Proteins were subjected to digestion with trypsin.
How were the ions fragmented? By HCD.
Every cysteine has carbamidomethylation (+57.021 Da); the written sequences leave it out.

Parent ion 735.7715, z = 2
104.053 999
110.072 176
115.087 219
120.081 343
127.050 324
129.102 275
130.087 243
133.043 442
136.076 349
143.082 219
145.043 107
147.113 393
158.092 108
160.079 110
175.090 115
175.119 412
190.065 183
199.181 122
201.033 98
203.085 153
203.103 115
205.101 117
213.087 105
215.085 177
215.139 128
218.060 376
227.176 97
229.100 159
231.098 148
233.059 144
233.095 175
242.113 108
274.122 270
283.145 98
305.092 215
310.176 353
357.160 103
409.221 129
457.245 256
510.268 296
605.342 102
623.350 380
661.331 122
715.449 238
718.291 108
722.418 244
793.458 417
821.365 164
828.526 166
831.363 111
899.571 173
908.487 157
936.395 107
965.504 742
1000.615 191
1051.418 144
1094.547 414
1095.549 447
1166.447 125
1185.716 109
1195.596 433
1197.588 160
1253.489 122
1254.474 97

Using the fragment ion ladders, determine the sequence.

The precursor sits at m/z 735.7715 with charge 2+, so the neutral mass is 1469.528 Da.

For the y series, read from the C-terminus and start from water plus a proton (19.018):
y1 147.113: +128.095 = K
y2 310.176: +163.063 = Y
y3 457.245: +147.069 = F
y5 661.331: +204.086 = a gap that may be F + G (this step gives no order)
y6 821.365: +160.034 = C(+57.02)
y7 936.395: +115.030 = D
y8 1051.418: +115.023 = D
y9 1166.447: +115.029 = D
y10 1253.489: +87.042 = S
From the final y ion to the whole peptide (MH+): 217.05 = a gap that may be C(+57.02) + G (this step gives no order)

b series | from N-terminus | start H+ (1.007):
b2 218.060: +217.053 = a gap that may be C(+57.02) + G (this step gives no order)
b3 305.092: +87.032 = S

Putting the steps together: [217.053 Da]SDDDC[204.086 Da]FYK. This is not a full sequence.

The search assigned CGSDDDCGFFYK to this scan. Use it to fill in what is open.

- C(+57.02)G: calculated 217.052, observed 217.053
- GF: calculated 204.090, observed 204.086
The peptide's calculated mass is 1469.523 Da.

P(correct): 99%
Fragment annotation:
m/z 147.11: y1
m/z 310.18: y2
m/z 457.25: y3
m/z 661.33: y5
m/z 821.37: y6
m/z 936.40: y7
m/z 1051.42: y8
m/z 1166.45: y9
m/z 1253.49: y10
m/z 218.06: b2
m/z 305.09: b3
m/z 129.10: y1-H2O
m/z 130.09: y1-NH3
m/z 133.04: a1
m/z 190.07: a2
m/z 120.08: imm(F)
m/z 136.08: imm(Y)